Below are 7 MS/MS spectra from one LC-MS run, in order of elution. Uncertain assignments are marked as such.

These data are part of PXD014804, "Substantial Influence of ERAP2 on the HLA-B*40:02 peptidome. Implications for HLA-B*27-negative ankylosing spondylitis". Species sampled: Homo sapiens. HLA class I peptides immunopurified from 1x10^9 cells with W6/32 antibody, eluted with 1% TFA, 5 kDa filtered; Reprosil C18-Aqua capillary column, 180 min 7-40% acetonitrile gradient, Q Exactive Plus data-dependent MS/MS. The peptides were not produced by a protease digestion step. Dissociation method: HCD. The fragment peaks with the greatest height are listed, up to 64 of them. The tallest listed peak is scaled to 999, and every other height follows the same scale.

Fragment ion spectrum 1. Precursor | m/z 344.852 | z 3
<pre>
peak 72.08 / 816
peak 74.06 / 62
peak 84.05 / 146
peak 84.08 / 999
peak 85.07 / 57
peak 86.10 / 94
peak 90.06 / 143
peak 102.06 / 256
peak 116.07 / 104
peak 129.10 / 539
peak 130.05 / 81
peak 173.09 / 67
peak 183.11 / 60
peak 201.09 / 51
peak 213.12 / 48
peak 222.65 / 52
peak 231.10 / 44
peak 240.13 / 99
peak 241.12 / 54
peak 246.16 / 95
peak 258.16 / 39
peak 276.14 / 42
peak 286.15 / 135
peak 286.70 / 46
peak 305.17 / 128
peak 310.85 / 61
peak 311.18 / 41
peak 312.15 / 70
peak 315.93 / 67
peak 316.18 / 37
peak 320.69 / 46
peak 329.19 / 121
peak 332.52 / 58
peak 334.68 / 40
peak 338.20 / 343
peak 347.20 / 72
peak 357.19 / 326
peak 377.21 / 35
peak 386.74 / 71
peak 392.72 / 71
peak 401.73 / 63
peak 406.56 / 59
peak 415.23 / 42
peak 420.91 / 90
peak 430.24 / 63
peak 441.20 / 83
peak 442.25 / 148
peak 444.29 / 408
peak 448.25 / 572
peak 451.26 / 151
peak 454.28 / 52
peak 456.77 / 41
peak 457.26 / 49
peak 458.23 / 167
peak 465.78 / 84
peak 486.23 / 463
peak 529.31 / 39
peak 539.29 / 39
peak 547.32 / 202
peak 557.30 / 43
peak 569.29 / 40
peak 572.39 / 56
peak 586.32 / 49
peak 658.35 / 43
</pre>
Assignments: 90.06 -> y1 +A, 347.20 -> y3 +RT, 448.25 -> y4 +T, 547.32 -> y5 +V, 286.15 -> b2 +RE, 357.19 -> b3 +A, 486.23 -> b4 +E, 173.09 -> y2-H2O, 430.24 -> y4-H2O, 529.31 -> y5-H2O, 658.35 -> y6-H2O, 258.16 -> a2, 329.19 -> a3, 72.08 -> imm V, 74.06 -> imm T, 84.05 -> imm E-H2O, 102.06 -> imm E
Rank 1: REAEVTRTA
Reliability: 99%
Calculated mass: 1031.5360 Da
From protein: Nuclear pore complex protein Nup107 (NUP107, P57740)
Position in protein: 15-23
Species: Homo sapiens
Observed mass: 1031.534 Da

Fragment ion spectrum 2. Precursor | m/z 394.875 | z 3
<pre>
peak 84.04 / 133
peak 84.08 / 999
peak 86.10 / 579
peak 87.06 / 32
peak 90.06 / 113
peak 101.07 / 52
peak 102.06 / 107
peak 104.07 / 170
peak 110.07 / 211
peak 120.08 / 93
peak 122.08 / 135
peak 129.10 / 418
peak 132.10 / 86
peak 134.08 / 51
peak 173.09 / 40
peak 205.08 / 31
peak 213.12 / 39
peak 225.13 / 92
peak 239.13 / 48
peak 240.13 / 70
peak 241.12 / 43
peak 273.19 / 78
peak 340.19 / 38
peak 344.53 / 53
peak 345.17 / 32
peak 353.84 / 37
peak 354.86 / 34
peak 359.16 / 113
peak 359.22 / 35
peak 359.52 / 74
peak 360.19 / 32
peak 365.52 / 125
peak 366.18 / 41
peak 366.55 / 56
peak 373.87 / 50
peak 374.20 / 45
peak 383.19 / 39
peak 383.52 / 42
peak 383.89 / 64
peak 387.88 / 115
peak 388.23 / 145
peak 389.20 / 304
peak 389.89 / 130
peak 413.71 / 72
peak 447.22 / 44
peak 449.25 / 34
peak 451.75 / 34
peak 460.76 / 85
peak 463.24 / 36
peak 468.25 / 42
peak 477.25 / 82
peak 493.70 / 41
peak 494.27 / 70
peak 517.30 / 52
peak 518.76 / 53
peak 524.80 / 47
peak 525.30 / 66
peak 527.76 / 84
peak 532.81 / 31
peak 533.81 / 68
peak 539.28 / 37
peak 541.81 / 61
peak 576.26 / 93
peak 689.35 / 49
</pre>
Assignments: 90.06 -> y1 +A, 205.08 -> y2 +D, 447.22 -> y4 +KN, 576.26 -> y5 +E, 689.35 -> y6 +I, 345.17 -> y6²⁺, 413.71 -> y7²⁺ +H, 463.24 -> y8²⁺ +V, 527.76 -> y9²⁺ +E, 494.27 -> b4, 518.76 -> y9-H2O²⁺, 240.13 -> b2-H2O, 241.12 -> b2-NH3, 340.19 -> b3-NH3, 477.25 -> b4-NH3, 239.13 -> b4-NH3²⁺, 360.19 -> b6-NH3²⁺, 389.20 -> parent-NH3³⁺, 366.18 -> int. EVH, 84.04 -> imm E-H2O, 84.08 -> imm K-NH3, 86.10 -> imm L/I, 87.06 -> imm N, 102.06 -> imm E, 110.07 -> imm H
Rank 1: KEVHIEKNDA
Reliability: 99%
Calculated mass: 1181.6041 Da
From protein: Condensin complex subunit 3 (NCAPG, Q9BPX3)
Position in protein: 545-554
Species: Homo sapiens
Observed mass: 1181.603 Da

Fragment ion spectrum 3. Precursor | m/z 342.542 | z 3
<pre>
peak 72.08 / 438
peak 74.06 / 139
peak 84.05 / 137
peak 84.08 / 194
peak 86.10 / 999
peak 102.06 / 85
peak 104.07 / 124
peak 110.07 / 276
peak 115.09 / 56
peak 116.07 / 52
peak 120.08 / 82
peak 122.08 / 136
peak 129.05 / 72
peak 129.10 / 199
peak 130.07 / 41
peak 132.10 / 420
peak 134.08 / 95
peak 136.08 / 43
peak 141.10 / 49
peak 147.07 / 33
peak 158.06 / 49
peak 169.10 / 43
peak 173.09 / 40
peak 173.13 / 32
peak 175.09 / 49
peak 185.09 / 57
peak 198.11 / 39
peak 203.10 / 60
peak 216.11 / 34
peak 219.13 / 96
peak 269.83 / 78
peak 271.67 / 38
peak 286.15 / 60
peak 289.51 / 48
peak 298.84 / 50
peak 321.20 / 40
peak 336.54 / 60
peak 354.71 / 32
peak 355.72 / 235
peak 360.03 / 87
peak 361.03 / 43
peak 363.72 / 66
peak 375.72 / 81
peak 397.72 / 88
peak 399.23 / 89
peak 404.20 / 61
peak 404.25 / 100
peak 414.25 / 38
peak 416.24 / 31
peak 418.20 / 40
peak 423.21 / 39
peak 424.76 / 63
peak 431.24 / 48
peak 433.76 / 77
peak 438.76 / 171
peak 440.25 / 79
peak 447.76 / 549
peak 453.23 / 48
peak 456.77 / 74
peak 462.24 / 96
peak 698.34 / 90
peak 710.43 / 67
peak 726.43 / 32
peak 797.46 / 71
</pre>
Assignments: 219.13 -> y2 +VT, 414.25 -> b3 +KER, 271.67 -> b4²⁺ +K, 710.43 -> b6 +PA, 355.72 -> b6²⁺, 404.25 -> b7²⁺ +P, 102.06 -> y1-H2O, 336.54 -> parent-H2O³⁺, 72.08 -> imm V, 74.06 -> imm T, 84.05 -> imm E-H2O, 84.08 -> imm K-NH3
Rank 1: KERKPAPVT
Reliability: 75%
Observed mass: 1024.604 Da

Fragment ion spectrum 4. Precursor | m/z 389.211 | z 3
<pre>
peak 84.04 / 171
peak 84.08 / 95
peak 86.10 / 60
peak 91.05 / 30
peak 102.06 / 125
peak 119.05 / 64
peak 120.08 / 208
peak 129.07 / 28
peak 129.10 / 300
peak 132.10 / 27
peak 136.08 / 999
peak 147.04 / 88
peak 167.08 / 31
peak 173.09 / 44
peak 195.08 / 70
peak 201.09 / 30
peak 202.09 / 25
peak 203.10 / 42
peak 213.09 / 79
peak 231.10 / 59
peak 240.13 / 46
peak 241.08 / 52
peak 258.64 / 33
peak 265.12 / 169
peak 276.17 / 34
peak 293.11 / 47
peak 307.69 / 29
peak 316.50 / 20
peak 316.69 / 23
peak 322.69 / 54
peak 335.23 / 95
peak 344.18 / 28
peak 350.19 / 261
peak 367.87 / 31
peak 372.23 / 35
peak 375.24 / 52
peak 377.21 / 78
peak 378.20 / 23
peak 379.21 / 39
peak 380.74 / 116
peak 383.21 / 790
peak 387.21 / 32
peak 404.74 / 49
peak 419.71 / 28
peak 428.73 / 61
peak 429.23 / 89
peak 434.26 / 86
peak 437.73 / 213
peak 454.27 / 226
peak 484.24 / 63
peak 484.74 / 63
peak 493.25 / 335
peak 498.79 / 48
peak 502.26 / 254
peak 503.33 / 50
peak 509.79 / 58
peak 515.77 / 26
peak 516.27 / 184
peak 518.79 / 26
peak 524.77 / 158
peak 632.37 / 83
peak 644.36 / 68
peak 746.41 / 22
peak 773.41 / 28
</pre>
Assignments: 375.24 -> y3 +RTV, 503.33 -> y4 +K, 632.37 -> y5 +E, 316.69 -> y5²⁺, 380.74 -> y6²⁺ +K, 454.27 -> y7²⁺ +F, 518.79 -> y8²⁺ +E, 524.77 -> b8²⁺, 307.69 -> y5-H2O²⁺, 372.23 -> y6-NH3²⁺, 509.79 -> y8-H2O²⁺, 241.08 -> b2-H2O, 515.77 -> b8-H2O²⁺, 102.06 -> a1, 231.10 -> a2, 383.21 -> parent-H2O³⁺, 84.04 -> imm E-H2O, 84.08 -> imm K-NH3, 120.08 -> imm F
Rank 1: EEFKEKRTV
Reliability: 99%
Calculated mass: 1164.6139 Da
From protein: BolA-like protein 3 (BOLA3, Q53S33)
Position in protein: 70-78
Species: Homo sapiens
Observed mass: 1164.611 Da

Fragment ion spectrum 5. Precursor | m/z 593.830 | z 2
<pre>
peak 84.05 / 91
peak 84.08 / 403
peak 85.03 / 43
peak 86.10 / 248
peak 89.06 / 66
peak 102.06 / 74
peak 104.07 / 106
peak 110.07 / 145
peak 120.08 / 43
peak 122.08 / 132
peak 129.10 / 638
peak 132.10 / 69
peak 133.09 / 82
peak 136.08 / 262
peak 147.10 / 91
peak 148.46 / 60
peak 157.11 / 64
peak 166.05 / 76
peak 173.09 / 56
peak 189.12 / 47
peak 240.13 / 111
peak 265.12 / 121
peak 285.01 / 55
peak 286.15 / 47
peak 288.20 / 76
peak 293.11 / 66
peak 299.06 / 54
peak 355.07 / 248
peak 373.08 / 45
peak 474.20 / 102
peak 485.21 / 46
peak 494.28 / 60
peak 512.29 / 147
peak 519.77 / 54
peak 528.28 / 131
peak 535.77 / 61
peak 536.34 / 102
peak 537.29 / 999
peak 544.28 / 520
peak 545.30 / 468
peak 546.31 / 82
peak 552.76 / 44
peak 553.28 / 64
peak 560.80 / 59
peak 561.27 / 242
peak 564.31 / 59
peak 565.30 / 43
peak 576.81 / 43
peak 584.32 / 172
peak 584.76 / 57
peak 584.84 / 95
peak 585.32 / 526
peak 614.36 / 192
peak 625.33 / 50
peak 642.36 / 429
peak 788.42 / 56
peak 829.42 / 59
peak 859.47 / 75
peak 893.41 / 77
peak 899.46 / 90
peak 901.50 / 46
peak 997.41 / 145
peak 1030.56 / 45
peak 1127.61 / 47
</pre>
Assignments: 132.10 -> y1 +L, 288.20 -> y2 +R, 545.30 -> y4 +QE, 901.50 -> y7 +KID, 1030.56 -> y8 +E, 286.15 -> b2 +RE, 642.36 -> b5 +KID, 899.46 -> b7 +QE, 528.28 -> b8²⁺ +R, 625.33 -> b5-NH3, 519.77 -> b8-NH3²⁺, 614.36 -> a5, 585.32 -> parent-NH3²⁺, 84.05 -> imm E-H2O, 84.08 -> imm K-NH3, 86.10 -> imm L/I, 102.06 -> imm E
Rank 1: REKIDQERL
Reliability: 98%
Calculated mass: 1185.6466 Da
From protein: Coiled-coil domain-containing protein 9 (CCDC9, Q9Y3X0)
Position in protein: 271-279
Species: Homo sapiens
Observed mass: 1185.645 Da

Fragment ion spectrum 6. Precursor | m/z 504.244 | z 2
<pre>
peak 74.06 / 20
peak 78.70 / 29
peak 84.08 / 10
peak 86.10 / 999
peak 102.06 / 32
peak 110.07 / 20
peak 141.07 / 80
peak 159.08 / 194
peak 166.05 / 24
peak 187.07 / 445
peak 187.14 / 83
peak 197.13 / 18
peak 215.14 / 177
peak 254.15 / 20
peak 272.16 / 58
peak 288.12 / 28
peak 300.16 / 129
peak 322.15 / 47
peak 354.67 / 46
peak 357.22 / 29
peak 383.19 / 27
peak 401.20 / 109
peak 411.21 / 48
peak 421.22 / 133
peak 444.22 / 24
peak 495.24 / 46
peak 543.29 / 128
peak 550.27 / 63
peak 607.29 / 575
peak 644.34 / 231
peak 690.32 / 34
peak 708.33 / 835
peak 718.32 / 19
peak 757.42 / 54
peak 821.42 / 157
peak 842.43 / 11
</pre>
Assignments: 166.05 -> y1 +M[Oxidation], 322.15 -> y2 +R, 421.22 -> y3 +V, 550.27 -> y4 +E, 607.29 -> y5 +G, 708.33 -> y6 +T, 354.67 -> y6²⁺, 821.42 -> y7 +I, 411.21 -> y7²⁺, 187.07 -> b2 +GE, 300.16 -> b3 +I, 401.20 -> b4 +T, 842.43 -> b8, 357.22 -> y3-CH4SO, 543.29 -> y5-CH4SO, 644.34 -> y6-CH4SO, 690.32 -> y6-H2O, 757.42 -> y7-CH4SO, 383.19 -> b4-H2O, 159.08 -> a2, 272.16 -> a3, 495.24 -> parent-H2O²⁺, 187.14 -> int. IT-CO, 197.13 -> int. IT-H2O, 215.14 -> int. IT, 288.12 -> int. TGE, 74.06 -> imm T, 86.10 -> imm L/I, 102.06 -> imm E
Rank 1: GEITGEVRM[Oxidation]
Reliability: 65%
Other possibilities: GELTGEVRM[Oxidation], 30%
Observed mass: 1006.473 Da

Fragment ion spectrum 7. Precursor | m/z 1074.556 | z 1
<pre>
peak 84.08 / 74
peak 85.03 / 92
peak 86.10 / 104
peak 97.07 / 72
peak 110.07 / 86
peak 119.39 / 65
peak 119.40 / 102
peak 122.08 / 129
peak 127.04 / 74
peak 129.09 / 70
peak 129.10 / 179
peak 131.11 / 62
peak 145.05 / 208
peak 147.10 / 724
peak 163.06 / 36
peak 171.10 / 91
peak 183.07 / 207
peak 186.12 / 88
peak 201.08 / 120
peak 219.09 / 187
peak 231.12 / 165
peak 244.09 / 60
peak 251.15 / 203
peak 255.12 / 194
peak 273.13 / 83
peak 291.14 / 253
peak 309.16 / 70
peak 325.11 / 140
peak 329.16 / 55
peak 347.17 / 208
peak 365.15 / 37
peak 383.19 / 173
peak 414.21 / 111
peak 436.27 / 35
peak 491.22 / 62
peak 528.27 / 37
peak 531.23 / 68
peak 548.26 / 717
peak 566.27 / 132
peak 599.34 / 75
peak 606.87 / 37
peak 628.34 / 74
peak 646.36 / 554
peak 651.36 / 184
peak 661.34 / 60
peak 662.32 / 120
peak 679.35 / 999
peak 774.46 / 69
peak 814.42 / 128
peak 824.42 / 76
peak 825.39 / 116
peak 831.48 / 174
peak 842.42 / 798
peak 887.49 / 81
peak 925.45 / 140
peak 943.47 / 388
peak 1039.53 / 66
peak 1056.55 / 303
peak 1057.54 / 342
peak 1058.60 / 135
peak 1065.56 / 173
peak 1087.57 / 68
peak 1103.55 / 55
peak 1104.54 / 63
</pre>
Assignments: 646.36 -> y5, 774.46 -> y6 +K, 831.48 -> y7 +G, 244.09 -> b2 +NE, 566.27 -> b5 +GKH, 679.35 -> b6 +L, 842.42 -> b7 +Y, 943.47 -> b8 +T, 628.34 -> y5-H2O, 548.26 -> b5-H2O, 661.34 -> b6-H2O, 662.32 -> b6-NH3, 824.42 -> b7-H2O, 825.39 -> b7-NH3, 925.45 -> b8-H2O, 651.36 -> a6, 814.42 -> a7, 1056.55 -> parent-H2O, 1057.54 -> parent-NH3, 186.12 -> int. GK, 251.15 -> int. HL, 414.21 -> int. HLY, 436.27 -> int. GKHL, 84.08 -> imm K-NH3, 86.10 -> imm L/I, 110.07 -> imm H
Rank 1: NEGKHLYTL
Reliability: 99%
Calculated mass: 1073.5506 Da
From protein: Small ribosomal subunit protein RACK1 (RACK1, P63244)
Position in protein: 222-230
Species: Homo sapiens
Observed mass: 1073.549 Da